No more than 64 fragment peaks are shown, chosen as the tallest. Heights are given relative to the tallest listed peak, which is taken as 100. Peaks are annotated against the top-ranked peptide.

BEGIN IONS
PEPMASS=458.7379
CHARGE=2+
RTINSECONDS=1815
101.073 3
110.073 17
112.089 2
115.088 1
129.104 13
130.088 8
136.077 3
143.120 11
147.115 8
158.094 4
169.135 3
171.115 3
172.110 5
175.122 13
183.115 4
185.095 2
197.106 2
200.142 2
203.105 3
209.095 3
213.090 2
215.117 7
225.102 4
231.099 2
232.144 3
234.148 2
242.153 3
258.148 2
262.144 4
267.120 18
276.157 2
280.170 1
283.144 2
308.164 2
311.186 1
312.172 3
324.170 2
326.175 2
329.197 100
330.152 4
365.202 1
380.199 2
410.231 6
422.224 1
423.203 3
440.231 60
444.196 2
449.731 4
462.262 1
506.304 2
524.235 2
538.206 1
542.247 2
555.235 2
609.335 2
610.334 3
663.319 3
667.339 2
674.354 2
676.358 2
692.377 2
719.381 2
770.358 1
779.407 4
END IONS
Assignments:
imm. H	110.073
y1-H2O	129.104
y1-NH3	130.088
y1	147.115
a2	197.106
b2	225.102
y2	262.144
b3	324.170
parent-H2O++	449.731
y4	462.262
b5-H2O	524.235
b5	542.247
y6	692.377
b7	770.358
y7	779.407
Best candidate: HSVMSLDK
Probability correct: 99%
PTMs: none; Monoisotopic mass: 915.4484 Da; Error: +14.0 ppm; Backbone bonds with an ion: 7 of 7; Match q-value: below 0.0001; Measured neutral mass: 915.461 Da

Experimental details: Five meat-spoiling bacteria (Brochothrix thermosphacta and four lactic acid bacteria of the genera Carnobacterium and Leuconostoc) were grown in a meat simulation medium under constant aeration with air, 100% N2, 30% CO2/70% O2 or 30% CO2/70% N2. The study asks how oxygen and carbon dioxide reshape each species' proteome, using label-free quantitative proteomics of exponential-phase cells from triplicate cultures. Conditions of this sample: material: bacterial cells; medium: meat simulation medium; time: exponential growth phase. The protease here was trypsin. Instrument: Q Exactive HF-X (fragmentation by HCD).